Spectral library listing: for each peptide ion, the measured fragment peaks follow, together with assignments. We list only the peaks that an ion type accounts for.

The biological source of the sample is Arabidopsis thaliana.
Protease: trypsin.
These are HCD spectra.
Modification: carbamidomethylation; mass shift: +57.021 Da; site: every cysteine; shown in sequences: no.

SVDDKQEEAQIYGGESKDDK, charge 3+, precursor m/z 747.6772
#1 159.113 | 59% "a2"
#2 187.108 | 23% "b2"
#3 262.139 | 13% "y2"
#4 377.167 | 16% "y3"
#5 592.295 | 26% "y5"
#6 673.322 | 13% "b6"
#7 778.357 | 19% "y7"
#8 802.360 | 12% "b7"
#9 817.370 | 12% "y8-H2O"
#10 835.378 | 86% "y8"
#11 931.405 | 21% "b8"
#12 998.445 | 100% "y9"
#13 1002.442 | 29% "b9"
#14 1111.519 | 22% "y10"
#15 1130.497 | 31% "b10"
How sure: 0.99

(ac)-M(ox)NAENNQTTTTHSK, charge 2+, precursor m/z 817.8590
#1 162.058 | 19% "a1"
#2 190.053 | 100% "b1"
#3 234.145 | 14% "y2"
#4 304.097 | 56% "b2"
#5 371.207 | 25% "y3"
#6 375.133 | 32% "b3"
#7 472.254 | 17% "y4"
#8 573.302 | 14% "y5"
#9 674.349 | 28% "y6"
#10 775.397 | 14% "y7"
#11 1017.491 | 20% "y9"
#12 1114.509 | 21% "y10-NH3"
#13 1131.542 | 35% "y10"
#14 1243.550 | 15% "y11-NH3"
#15 1260.585 | 26% "y11"
#16 1331.614 | 13% "y12"
#17 1445.661 | 13% "y13"
How sure: 0.99

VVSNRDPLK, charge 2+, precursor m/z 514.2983
#1 129.102 | 100% "y1-H2O"
#2 130.086 | 54% "y1-NH3"
#3 147.112 | 90% "y1"
#4 171.149 | 71% "a2"
#5 199.144 | 17% "b2"
#6 260.195 | 16% "y2"
#7 357.249 | 52% "y3"
#8 473.213 | 23% "SNRD internal"
#9 556.322 | 10% "b5"
#10 671.347 | 97% "b6"
#11 768.399 | 11% "b7"
#12 812.423 | 15% "y7-NH3"
#13 829.452 | 88% "y7"
#14 928.518 | 23% "y8"
How sure: 0.99

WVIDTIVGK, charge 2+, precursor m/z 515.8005
#1 129.102 | 14% "y1-H2O"
#2 130.086 | 5% "y1-NH3"
#3 147.112 | 7% "y1"
#4 159.091 | 68% "imm W"
#5 204.134 | 35% "y2"
#6 258.160 | 100% "a2"
#7 286.154 | 16% "b2"
#8 303.203 | 43% "y3"
#9 312.155 | 24% "IDT-H2O internal"
#10 330.166 | 42% "IDT internal"
#11 416.288 | 7% "y4"
#12 429.234 | 26% "VIDT internal"
#13 443.251 | 10% "IDTI internal"
#14 614.351 | 3% "y6-H2O"
#15 632.364 | 26% "y6"
#16 745.448 | 51% "y7"
#17 844.519 | 12% "y8"
How sure: 0.99

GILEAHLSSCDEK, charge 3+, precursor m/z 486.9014
#1 129.102 | 17% "y1-H2O"
#2 130.086 | 10% "y1-NH3"
#3 133.043 | 3% "imm C(cam)"
#4 143.118 | 100% "a2"
#5 147.113 | 13% "y1"
#6 171.113 | 12% "b2"
#7 181.108 | 8% "AH-CO internal"
#8 201.123 | 2% "LS internal"
#9 209.103 | 20% "AH internal"
#10 215.139 | 13% "LE-CO internal"
#11 223.155 | 8% "HL-CO internal"
#12 243.134 | 13% "LE internal"
#13 245.076 | 2% "DE internal"
#14 248.070 | 2% "SC internal"
#15 251.150 | 10% "HL internal"
#16 258.145 | 25% "y2-H2O"
#17 276.065 | 5% "CD internal"
#18 276.156 | 15% "y2"
#19 320.135 | 9% "EAH-H2O internal"
#20 322.187 | 8% "AHL internal"
#21 338.146 | 13% "EAH internal"
#22 363.097 | 4% "SCD internal"
#23 391.184 | 6% "y3"
#24 405.108 | 3% "CDE internal"
#25 450.129 | 5% "SSCD internal"
#26 451.230 | 14% "LEAH internal"
#27 492.140 | 2% "SCDE internal"
#28 523.732 | 4% "y9^2"
#29 551.212 | 6% "y4"
#30 579.250 | 3% "y10-H2O^2"
#31 588.255 | 2% "y10^2"
#32 638.246 | 13% "y5"
#33 644.795 | 3% "y11^2"
#34 707.265 | 4% "y6-H2O"
#35 725.277 | 44% "y6"
#36 820.351 | 3% "y7-H2O"
#37 838.360 | 38% "y7"
#38 975.419 | 8% "y8"
#39 1046.455 | 5% "y9"
How sure: 0.99